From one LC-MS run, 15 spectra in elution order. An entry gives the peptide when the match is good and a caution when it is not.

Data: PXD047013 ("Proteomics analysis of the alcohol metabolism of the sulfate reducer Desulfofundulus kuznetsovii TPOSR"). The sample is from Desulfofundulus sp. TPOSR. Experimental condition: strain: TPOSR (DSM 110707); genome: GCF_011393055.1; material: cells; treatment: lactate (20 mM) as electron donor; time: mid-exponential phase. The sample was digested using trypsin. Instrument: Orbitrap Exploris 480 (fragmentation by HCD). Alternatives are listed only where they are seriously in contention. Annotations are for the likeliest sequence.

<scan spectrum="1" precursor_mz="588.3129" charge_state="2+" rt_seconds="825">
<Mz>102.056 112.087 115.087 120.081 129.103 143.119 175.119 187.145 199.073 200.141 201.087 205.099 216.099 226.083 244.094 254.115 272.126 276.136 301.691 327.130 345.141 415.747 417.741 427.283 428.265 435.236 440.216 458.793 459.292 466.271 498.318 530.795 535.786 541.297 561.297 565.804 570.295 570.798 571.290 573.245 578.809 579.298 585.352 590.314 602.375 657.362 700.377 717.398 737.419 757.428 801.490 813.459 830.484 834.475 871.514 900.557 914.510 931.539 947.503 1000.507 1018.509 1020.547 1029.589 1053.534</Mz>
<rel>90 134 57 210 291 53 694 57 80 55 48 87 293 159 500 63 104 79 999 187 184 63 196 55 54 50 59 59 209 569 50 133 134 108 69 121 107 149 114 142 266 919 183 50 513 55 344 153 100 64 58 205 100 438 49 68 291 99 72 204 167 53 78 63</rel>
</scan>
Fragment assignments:
301.691	y(5)++
579.298	precursor-NH3++
175.119	y(1)
466.271	y(8)++
602.375	y(5)
244.094	b(2)
700.377	y(6)-NH3
216.099	a(2)
914.510	y(8)-NH3
578.809	precursor-H2O++
813.459	y(7)-NH3
1000.507	b(9)
327.130	b(3)-H2O
345.141	b(3)
585.352	y(5)-NH3
226.083	b(2)-H2O
717.398	y(6)
573.245	b(5)
112.087	imm R-NH3
530.795	y(9)++
830.484	y(7)
931.539	y(8)
102.056	imm E
415.747	y(7)++
440.216	b(4)-H2O
427.283	y(3)-NH3
428.265	SALR internal
498.318	y(4)-NH3
Rank 1: NETLDSALRR as its M+1 isotope - very likely, 90%

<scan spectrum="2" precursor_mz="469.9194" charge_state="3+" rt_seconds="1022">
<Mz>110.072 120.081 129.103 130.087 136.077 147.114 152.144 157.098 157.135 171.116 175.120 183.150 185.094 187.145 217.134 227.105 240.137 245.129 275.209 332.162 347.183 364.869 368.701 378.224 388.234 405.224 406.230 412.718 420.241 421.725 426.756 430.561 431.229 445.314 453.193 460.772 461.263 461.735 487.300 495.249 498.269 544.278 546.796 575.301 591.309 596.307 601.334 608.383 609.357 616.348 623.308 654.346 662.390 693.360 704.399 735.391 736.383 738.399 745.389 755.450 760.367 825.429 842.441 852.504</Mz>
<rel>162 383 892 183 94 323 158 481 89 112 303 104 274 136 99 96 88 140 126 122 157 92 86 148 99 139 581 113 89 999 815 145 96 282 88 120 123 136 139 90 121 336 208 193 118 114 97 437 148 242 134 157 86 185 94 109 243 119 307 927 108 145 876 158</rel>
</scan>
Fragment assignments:
129.103	a(2)
157.098	b(2)
175.120	y(1)
546.796	y(10)++
575.301	y(11)++
110.072	imm H
654.346	y(13)++
609.357	y(5)
498.269	y(9)++
738.399	y(6)
240.137	b(3)-H2O
Rank 1: VGTGPGSIEHLSPR as its M+1 isotope - near certain, 99%

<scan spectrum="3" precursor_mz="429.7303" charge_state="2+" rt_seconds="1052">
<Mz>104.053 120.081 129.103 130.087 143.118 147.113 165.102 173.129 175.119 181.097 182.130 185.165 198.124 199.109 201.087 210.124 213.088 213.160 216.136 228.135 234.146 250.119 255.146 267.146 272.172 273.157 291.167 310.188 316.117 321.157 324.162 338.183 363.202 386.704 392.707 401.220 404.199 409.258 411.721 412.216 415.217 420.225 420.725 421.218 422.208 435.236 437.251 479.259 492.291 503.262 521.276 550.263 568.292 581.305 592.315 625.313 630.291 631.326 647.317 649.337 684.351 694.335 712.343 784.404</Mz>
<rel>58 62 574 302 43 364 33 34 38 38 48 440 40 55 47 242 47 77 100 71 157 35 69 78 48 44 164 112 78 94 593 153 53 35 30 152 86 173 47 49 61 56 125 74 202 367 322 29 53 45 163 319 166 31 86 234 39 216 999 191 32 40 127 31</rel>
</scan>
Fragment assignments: -
Rank 1: no confident match

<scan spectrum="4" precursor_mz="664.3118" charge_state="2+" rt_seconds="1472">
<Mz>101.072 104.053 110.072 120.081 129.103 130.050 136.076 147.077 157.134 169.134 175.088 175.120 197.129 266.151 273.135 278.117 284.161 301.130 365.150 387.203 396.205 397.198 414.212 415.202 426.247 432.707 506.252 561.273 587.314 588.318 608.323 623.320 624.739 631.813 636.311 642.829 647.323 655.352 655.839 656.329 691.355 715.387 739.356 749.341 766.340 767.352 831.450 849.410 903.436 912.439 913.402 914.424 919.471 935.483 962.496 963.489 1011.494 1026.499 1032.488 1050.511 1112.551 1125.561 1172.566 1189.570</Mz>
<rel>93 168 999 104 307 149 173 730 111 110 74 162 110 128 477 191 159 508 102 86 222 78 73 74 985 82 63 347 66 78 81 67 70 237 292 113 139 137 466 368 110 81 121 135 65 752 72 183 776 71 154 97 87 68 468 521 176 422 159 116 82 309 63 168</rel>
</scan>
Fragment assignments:
110.072	imm H
767.352	b(8)
147.077	y(1)
561.273	y(5)
636.311	b(7)
278.117	y(2)
104.053	imm M
1032.488	b(11)-H2O
284.161	PVS internal
130.050	y(1)-NH3
749.341	b(8)-H2O
266.151	PVS-H2O internal
739.356	a(8)
1050.511	b(11)
365.150	y(3)
101.072	imm Q
432.707	b(9)++
415.202	MPVS internal
Rank 1: GSHSGPLMPVSMQ - near certain, 99%

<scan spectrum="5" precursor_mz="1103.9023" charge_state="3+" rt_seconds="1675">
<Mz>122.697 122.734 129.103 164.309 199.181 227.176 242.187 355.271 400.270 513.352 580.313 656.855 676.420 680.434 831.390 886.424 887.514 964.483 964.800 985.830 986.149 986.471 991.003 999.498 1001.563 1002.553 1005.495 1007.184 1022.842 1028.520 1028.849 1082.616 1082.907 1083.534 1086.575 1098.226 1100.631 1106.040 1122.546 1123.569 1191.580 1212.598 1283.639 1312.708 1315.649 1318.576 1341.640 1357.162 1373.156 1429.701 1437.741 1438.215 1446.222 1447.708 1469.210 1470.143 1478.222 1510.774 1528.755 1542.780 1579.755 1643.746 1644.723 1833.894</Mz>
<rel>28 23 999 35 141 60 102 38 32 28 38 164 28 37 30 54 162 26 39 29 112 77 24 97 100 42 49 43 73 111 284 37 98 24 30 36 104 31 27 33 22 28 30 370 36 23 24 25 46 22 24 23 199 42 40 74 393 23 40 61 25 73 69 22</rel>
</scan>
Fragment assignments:
129.103	y(1)-H2O
1478.222	y(25)++
1312.708	y(11)
1446.222	y(25)-CH4SO++
656.855	y(11)++
887.514	y(7)
1100.631	y(9)
1001.563	y(8)
999.498	b(17)++
1373.156	y(23)++
1469.210	y(25)-H2O++
1528.755	y(13)
355.271	b(3)
680.434	b(6)
1315.649	y(22)++
1098.226	precursor-NH3+++
400.270	y(3)
1283.639	y(22)-CH4SO++
513.352	y(4)
676.420	y(5)
991.003	b(17)-NH3++
1510.774	y(13)-H2O
1429.701	y(24)++
1833.894	y(16)
1191.580	y(20)++
Rank 1: VLK(+14.02)PLDTFEQYKGM(+15.99)TTDPDVNPNYIRPK - toss-up, 50%

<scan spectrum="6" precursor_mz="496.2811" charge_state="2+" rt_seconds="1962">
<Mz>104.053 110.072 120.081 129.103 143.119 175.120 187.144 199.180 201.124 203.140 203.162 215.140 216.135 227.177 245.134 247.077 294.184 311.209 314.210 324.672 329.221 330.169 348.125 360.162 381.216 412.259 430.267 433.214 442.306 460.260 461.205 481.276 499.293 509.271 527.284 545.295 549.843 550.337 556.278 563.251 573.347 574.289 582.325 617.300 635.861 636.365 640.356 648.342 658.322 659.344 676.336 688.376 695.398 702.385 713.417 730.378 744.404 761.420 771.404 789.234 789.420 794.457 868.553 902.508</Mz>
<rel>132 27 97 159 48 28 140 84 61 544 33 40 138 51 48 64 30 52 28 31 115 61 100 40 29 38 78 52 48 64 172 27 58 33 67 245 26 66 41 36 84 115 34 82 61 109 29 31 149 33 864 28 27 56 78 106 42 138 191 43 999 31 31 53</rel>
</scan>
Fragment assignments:
789.420	b(7)
676.336	b(6)
203.140	y(2)
545.295	b(5)
771.404	b(7)-H2O
461.205	ITDM internal
658.322	b(6)-H2O
187.144	IT-CO internal
761.420	a(7)
216.135	b(2)
104.053	imm M
329.221	b(3)
348.125	TDM internal
199.180	LL-CO internal
430.267	b(4)
527.284	b(5)-H2O
247.077	DM internal
330.169	ITD internal
902.508	b(8)
311.209	b(3)-H2O
227.177	LL internal
245.134	ML internal
360.162	DML internal
215.140	IT internal
412.259	b(4)-H2O
648.342	a(6)
Rank 1: SKITDMLLA - near certain, 99%

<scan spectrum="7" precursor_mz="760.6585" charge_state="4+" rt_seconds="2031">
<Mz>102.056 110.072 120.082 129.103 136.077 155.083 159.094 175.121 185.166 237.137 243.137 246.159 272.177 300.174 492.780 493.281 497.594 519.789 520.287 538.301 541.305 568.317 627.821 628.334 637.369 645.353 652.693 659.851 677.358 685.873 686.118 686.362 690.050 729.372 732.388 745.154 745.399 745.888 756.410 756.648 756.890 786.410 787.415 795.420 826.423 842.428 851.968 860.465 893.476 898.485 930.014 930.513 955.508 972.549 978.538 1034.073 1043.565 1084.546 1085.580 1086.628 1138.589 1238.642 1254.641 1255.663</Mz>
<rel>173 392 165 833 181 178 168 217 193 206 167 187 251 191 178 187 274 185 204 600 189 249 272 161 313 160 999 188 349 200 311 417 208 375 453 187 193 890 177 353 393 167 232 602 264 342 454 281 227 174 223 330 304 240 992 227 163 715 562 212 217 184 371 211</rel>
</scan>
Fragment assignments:
652.693	y(18)+++
978.538	y(18)++
745.888	y(13)++
1084.546	b(8)
795.420	y(14)++
538.301	y(4)
851.968	y(15)++
110.072	imm H
1254.641	y(11)
677.358	y(12)++
930.513	y(17)++ isotope
637.369	y(5)
955.508	b(7)
497.594	y(13)+++
627.821	y(11)++
272.177	a(2)
568.317	y(15)+++
1034.073	y(19)-H2O++
893.476	b(15)++
930.014	y(17)++
175.121	y(1)
237.137	VH internal
520.287	y(4)-H2O
300.174	b(2)
493.281	HE(+14.02)IV internal
519.789	y(9)++
1238.642	b(10)
136.077	imm Y
155.083	PG internal
756.410	precursor-NH3++++
102.056	imm E
159.094	imm W
786.410	y(14)-H2O++
Rank 1: WLYHE(+14.02)IVEPGVLVHVSETGDKVYTVR - toss-up, 40%; alternatively WLYHEIVE(+14.02)PGVLVHVSETGDKVYTVR - toss-up, 40%
The site of the modification is ambiguous.

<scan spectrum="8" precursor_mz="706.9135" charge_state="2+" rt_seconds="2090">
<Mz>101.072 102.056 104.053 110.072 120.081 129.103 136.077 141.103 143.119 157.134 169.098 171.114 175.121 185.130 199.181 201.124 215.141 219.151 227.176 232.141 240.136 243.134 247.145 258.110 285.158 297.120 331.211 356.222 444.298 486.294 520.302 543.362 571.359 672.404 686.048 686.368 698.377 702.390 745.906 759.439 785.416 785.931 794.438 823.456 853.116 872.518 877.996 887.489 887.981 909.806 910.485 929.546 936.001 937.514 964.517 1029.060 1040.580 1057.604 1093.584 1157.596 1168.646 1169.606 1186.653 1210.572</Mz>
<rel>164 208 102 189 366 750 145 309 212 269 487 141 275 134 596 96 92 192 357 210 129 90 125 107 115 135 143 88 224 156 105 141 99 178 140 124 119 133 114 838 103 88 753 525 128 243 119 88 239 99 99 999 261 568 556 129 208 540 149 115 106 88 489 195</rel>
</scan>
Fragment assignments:
929.546	y(9)
759.439	y(7)
199.181	a(2)
1057.604	y(10)
1186.653	y(11)
227.176	b(2)
175.121	y(1)
872.518	y(8)
444.298	y(4)
232.141	y(2)
102.056	imm E
1040.580	y(10)-NH3
672.404	y(6)
101.072	imm Q
331.211	y(3)
543.362	y(5)
1168.646	y(11)-H2O
520.302	y(10)-H2O++
1169.606	y(11)-NH3
356.222	b(3)
Rank 1: LLEQGLSEVLVGR - near certain, 99%

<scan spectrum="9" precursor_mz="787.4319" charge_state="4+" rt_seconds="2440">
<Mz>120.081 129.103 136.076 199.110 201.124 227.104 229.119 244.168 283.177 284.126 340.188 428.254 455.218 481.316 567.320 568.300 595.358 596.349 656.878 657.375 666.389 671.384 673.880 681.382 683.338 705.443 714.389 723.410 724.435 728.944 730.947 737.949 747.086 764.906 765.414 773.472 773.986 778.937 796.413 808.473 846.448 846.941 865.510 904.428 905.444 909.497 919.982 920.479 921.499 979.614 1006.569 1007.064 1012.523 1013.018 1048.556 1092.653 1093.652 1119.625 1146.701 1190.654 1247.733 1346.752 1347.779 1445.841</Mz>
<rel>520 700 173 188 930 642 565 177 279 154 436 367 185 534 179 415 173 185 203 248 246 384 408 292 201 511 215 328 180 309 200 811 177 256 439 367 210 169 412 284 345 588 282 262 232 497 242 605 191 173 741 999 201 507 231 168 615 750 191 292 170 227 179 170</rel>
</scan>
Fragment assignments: -
Rank 1: no confident match

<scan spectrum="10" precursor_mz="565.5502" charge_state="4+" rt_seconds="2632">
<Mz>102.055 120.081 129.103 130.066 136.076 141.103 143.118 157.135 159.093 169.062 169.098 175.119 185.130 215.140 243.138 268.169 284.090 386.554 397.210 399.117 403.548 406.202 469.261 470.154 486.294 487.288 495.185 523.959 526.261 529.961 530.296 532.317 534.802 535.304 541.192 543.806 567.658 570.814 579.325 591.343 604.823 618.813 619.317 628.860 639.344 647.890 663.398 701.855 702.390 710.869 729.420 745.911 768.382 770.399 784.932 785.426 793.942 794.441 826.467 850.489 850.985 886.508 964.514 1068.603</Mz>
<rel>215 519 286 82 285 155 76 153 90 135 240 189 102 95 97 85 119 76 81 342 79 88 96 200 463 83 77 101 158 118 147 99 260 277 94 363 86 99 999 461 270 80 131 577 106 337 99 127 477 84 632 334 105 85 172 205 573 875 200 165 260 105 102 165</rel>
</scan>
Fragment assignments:
794.441	y(12)++ isotope
729.420	y(11)++
793.942	y(12)++
120.081	imm F
591.343	y(9)++
399.117	b(4)-NH3
647.890	y(10)++
136.076	imm Y
535.304	y(4)
850.985	y(13)++ isotope
534.802	y(8)++
102.055	a(1)
785.426	y(12)-NH3++
470.154	b(5)-NH3
826.467	y(6)
175.119	y(1)
784.932	y(12)-H2O++
850.489	y(13)++
1068.603	y(8)
157.135	AL-CO internal
169.062	b(2)-H2O
284.090	b(3)-H2O
185.130	AL internal
663.398	y(5)
243.138	LE internal
469.261	y(7)-NH3++
215.140	LE-CO internal
541.192	b(6)-NH3
406.202	LEY internal
Rank 1: EGDNAALEYLINKYKNFVR as its M+2 isotope - toss-up, 45%; alternatively EGDDAALEYLINKYKNFVR as its M+1 isotope - long shot, 25%; alternatively EGDN(+0.98)AALEYLINKYKNFVR as its M+1 isotope - long shot, 25%

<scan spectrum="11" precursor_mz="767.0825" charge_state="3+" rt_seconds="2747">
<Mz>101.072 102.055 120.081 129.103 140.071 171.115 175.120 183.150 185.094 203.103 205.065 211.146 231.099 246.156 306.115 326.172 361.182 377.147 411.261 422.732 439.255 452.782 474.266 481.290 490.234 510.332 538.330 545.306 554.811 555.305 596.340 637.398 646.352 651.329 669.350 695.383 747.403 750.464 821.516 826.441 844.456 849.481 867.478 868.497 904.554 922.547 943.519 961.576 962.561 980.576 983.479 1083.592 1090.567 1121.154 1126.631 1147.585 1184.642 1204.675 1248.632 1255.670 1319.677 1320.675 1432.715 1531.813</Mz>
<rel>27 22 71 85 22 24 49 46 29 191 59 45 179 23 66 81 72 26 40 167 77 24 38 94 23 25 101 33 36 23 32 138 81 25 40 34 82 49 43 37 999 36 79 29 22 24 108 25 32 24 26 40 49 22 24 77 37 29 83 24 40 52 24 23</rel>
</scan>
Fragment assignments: -
Rank 1: no peptide assigned

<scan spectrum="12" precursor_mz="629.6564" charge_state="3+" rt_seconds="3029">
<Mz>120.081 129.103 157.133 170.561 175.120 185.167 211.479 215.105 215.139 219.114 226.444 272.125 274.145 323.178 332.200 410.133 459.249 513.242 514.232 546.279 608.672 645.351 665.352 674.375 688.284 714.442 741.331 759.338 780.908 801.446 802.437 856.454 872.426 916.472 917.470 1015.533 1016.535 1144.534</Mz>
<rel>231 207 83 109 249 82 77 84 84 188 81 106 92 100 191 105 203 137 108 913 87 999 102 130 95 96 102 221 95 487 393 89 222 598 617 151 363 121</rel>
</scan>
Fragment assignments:
645.351	y(5)
546.279	y(4)
917.470	y(8) isotope
916.472	y(8)
801.446	y(7)
175.120	y(1)
120.081	imm F
872.426	b(9)
759.338	b(8)
459.249	y(3)
332.200	LFA internal
219.114	FA internal
1015.533	y(9)
272.125	VDG internal
410.133	b(5)-H2O
741.331	b(8)-H2O
665.352	y(12)-NH3++
323.178	y(5)++
688.284	b(7)
215.105	VD internal
Rank 1: GGDDT(-18.01)LFALVDGVVSFHR - long shot, 35%; alternatively GGDD(-18.01)TLFALVDGVVSFHR - long shot, 25%; alternatively GGD(-18.01)DTLFALVDGVVSFHR - long shot, 25%
The site of the modification is ambiguous.

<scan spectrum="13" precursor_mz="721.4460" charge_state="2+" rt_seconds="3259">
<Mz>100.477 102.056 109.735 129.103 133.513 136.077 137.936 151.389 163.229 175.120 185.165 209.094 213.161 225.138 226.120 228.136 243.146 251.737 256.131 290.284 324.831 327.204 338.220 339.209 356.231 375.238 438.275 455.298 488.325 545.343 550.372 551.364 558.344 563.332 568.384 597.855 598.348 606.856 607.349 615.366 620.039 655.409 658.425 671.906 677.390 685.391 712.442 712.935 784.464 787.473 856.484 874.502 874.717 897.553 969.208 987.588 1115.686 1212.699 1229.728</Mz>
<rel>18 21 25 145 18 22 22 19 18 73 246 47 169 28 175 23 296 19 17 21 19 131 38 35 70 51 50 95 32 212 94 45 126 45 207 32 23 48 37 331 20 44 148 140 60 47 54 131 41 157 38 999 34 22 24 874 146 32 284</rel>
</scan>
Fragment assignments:
874.502	y(8)
987.588	y(9)
615.366	y(11)++
243.146	NK internal
1229.728	y(11)
185.165	a(2)
545.343	y(5)
568.384	b(5)
213.161	b(2)
787.473	y(7)
658.425	y(6)
1115.686	y(10)
671.906	y(12)++
327.204	b(3)
712.935	precursor-NH3++
558.344	y(10)++
455.298	b(4)
550.372	b(5)-H2O
175.120	y(1)
356.231	INK internal
712.442	precursor-H2O++
375.238	y(3)
438.275	b(4)-NH3
606.856	y(11)-NH3++
551.364	b(5)-NH3
655.409	b(6)
784.464	b(7)
856.484	y(8)-H2O
1212.699	y(11)-NH3
488.325	y(4)
228.136	IN internal
897.553	b(8)
102.056	imm E
Rank 1: VINKLSELGLSLR - near certain, 99%

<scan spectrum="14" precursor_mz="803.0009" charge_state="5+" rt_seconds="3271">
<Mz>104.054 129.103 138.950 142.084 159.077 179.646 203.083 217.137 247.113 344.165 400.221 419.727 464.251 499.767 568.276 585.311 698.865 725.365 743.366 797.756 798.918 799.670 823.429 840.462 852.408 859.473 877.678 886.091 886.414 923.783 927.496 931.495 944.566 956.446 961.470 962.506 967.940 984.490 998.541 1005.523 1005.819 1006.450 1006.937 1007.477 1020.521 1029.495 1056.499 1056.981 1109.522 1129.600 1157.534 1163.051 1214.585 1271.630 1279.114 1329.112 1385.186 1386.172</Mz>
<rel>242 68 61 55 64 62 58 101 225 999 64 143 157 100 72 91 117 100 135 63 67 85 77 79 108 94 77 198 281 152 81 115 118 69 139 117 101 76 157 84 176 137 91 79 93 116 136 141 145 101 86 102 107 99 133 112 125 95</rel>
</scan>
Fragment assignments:
344.165	y(3)
886.414	y(17)-H2O++
104.054	imm M
247.113	y(2)
886.091	y(25)+++
998.541	b(11)
923.783	y(26)+++
961.470	y(27)+++
1006.450	y(19)++
743.366	b(8)
1385.186	y(26)++
852.408	y(24)+++
1163.051	y(22)++
725.365	b(8)-H2O
585.311	b(6)
927.496	b(10)
568.276	b(6)-NH3
159.077	b(2)
400.221	b(4)
Rank 1: SALQNAASIAAMILTTETLVAEKPEKEKDTGMGGGMPPM plus a sodium ion in place of a proton (+21.982 Da), site not determined - toss-up, 40%

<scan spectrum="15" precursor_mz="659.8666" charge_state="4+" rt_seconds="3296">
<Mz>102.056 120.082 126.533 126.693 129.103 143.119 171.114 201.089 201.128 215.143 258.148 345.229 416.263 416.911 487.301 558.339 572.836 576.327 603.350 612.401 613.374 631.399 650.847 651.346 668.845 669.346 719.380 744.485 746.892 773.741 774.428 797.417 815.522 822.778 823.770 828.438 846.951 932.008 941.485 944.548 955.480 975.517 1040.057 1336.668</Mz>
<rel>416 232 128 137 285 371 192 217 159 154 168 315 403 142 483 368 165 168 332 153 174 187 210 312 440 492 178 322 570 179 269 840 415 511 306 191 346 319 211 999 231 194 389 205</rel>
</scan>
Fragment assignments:
797.417	y(15)++
746.892	y(14)++
669.346	y(12)++ isotope
668.845	y(12)++
102.056	imm E
815.522	b(7)
846.951	y(16)++
744.485	b(6)
129.103	y(1)-H2O
120.082	imm F
631.399	b(5)
258.148	VTG internal
Rank 1: IRFLTLAEVTGVSGQEGD(+14.02)FEVKVK - long shot, 15%; alternatively IRFLTLAEVTGVSGQE(+14.02)GDFEVKVK - long shot, 5%; alternatively IRFLTLAEVTGVSGQEGDFE(+14.02)VKVK - long shot, 5%; alternatively IRFLTLAEVTGVSGQEGDFEVK(+14.02)VK - long shot, 5%
The site of the modification is ambiguous.